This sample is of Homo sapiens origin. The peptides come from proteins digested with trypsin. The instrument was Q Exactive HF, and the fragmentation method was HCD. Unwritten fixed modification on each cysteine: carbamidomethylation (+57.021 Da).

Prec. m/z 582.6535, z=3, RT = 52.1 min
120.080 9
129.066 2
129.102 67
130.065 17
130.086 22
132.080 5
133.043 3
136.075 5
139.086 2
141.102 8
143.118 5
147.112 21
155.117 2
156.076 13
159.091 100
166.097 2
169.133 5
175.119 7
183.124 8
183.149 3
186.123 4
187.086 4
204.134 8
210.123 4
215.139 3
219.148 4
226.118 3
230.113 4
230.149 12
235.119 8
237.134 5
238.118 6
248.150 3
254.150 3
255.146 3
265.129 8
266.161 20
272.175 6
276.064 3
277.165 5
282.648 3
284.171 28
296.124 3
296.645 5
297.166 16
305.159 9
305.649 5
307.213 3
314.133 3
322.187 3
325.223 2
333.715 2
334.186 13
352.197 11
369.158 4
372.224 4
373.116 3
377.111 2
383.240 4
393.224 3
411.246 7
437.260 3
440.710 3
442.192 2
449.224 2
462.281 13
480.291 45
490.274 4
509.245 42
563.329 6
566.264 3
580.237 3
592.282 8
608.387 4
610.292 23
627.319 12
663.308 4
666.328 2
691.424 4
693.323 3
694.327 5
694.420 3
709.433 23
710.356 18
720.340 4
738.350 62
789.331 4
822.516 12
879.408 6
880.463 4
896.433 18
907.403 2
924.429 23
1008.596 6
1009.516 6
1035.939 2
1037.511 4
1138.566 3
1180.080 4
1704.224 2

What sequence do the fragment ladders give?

At charge 3+, a precursor m/z of 582.6535 gives a neutral mass of 1744.939 Da.

y ions read from the C-terminal end; the starting point is water plus a proton (19.018):
y1 147.112: +128.094 = K
y2 284.171: +137.059 = H
y3 383.240: +99.069 = V
y4 480.291: +97.051 = P
y5 608.387: +128.096 = K
y6 709.433: +101.046 = T
y7 822.516: +113.083 = L/I
y8 1008.596: +186.080 = W
From the final y ion to the whole peptide (MH+): 737.35 = a stretch of undetermined residues

b ions: N-terminus first, starting mass one proton (1.007):
b1 183.124: +182.117 = R with the terminal +26.02
b2 297.166: +114.042 = N
b4 509.245: +212.079 = a gap (could be D + P, in either order)
b5 610.292: +101.047 = T
b6 738.350: +128.058 = Q
b7 924.429: +186.079 = W
b8 1037.511: +113.082 = L/I
b9 1138.566: +101.055 = T

Together the steps give [Delta:H(2)C(2)]-RN(212.079 Da)TQWLTKPVHK, with each open stretch written as its mass. L is written for L/I.

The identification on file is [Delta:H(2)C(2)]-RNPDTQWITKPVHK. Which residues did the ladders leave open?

- PD: calculated 212.080, observed 212.079
Total: 1744.937 Da calculated, 1744.939 Da from the precursor.

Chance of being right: 90%
Peak identities: 147.11 [y1+] | 284.17 [y2+] | 383.24 [y3+] | 480.29 [y4+] | 608.39 [y5+] | 709.43 [y6+] | 822.52 [y7+] | 1008.60 [y8+] | 183.12 [b1+] | 297.17 [b2+] | 509.25 [b4+] | 610.29 [b5+] | 305.65 [b5++] | 738.35 [b6+] | 924.43 [b7+] | 1037.51 [b8+] | 1138.57 [b9+] | 129.10 [y1-H2O+] | 130.09 [y1-NH3+] | 266.16 [y2-H2O+] | 462.28 [y4-H2O+] | 691.42 [y6-H2O+] | 592.28 [b5-H2O+] | 296.65 [b5-H2O++] | 720.34 [b6-H2O+] | 907.40 [b7-NH3+] | 710.36 [a6+] | 896.43 [a7+] | 1009.52 [a8+] | 215.14 [int. IT] | 230.11 [int. TQ] | 230.15 [int. TK] | 237.13 [int. VH] | 296.12 [int. PDT-H2O] | 314.13 [int. PDT] | 325.22 [int. KPV] | 334.19 [int. PVH] | 442.19 [int. PDTQ] | 159.09 [imm. W]